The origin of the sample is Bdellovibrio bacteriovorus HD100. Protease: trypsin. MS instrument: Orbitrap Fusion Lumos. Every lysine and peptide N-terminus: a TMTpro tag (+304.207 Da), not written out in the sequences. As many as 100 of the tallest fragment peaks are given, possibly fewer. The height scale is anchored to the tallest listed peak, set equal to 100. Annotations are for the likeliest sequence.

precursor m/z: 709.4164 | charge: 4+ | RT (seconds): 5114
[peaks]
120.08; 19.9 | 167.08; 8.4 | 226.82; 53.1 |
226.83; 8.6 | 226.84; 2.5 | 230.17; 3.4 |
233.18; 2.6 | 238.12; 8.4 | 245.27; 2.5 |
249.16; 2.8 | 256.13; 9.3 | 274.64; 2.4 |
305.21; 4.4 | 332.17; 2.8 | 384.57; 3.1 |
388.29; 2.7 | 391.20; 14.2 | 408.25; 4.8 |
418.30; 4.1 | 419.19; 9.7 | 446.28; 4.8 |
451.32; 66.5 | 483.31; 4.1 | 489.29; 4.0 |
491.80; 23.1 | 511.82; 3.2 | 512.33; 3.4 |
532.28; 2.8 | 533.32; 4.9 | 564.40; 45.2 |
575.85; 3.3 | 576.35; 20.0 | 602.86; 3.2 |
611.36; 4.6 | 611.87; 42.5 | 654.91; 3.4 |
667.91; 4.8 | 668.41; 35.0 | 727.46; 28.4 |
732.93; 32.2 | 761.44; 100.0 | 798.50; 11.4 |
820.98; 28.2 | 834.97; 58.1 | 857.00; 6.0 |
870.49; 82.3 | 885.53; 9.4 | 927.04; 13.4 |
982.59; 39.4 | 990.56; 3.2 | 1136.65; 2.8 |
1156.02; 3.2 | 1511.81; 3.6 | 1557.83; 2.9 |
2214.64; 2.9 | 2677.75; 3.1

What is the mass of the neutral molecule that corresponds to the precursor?
The calculation (m/z − 1.00728) × 4 returns 2833.636 Da.

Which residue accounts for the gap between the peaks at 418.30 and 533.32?
The separation is 115.02, consistent with aspartate (D) at residue mass 115.03.

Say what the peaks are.
imm F (120.08); internal PSA-18 (238.12); internal PSA (256.13); intact tag (305.21); b(1) (418.30); internal PSAY (419.19); y(1) (451.32); b(3)^2+ (483.31); y(6)^2+ (491.80); b(4)^2+ (511.82); b(4)^2+ 13C (512.33); internal PSAYI (532.28); b(2) (533.32); y(2) (564.40); b(5)^2+ (576.35); b(6)-18^2+ (602.86); b(6)^2+ (611.87); b(7)^2+ (668.41); y(3) (727.46); b(8)^2+ (732.93); b(9)^2+ (761.44); y(4) (798.50); b(10)^2+ (834.97); b(11)^2+ (870.49); y(5) (885.53); b(12)^2+ (927.04); y(6) (982.59)

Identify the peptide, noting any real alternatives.
LDKGEALEGFAIPSAYIK
Confidence: 99%